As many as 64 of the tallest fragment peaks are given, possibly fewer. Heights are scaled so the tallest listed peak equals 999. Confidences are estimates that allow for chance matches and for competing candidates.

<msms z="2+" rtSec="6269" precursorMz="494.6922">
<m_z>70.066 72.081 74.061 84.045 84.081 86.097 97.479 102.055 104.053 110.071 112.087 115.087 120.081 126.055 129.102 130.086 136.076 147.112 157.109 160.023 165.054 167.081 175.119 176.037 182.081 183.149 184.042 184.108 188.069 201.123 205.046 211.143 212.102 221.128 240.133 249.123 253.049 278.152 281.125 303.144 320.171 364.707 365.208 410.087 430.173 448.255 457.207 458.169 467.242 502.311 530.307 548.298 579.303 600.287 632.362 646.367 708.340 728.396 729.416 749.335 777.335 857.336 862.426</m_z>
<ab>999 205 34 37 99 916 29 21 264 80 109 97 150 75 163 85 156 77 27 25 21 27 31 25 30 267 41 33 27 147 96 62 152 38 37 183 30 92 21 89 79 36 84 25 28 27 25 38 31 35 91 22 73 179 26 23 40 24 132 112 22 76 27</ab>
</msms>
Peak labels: 147.11 y1, 278.15 y2, 448.26 y4, 579.30 y5, 708.34 y6, 857.34 y7, 410.09 b3, 129.10 y1-H2O, 130.09 y1-NH3, 253.05 a2, 84.05 Imm-E-H2O, 84.08 Imm-K-NH3, 86.10 Imm-L/I, 102.06 Imm-E, 104.05 Imm-M
Plausible peptides:
1. MC(+45.99)EMGLMK 0.99
Mods: methylthio (MMTS) blocking on C2 | Calculated mass: 987.3720 Da | Matched intensity: 32% | Bond coverage: 6 of 7 | Source protein: IML2-like protein YKR018C (YKR018C, P36114) | Order not shown by the fragments: G5-L6

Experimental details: The sample was taken from Saccharomyces cerevisiae. The sample: material: whole cell lysate, affinity pulldown eluate; medium: YPD; time: mid-exponential phase. The enzyme used for digestion was trypsin. Spectra were acquired on Q Exactive.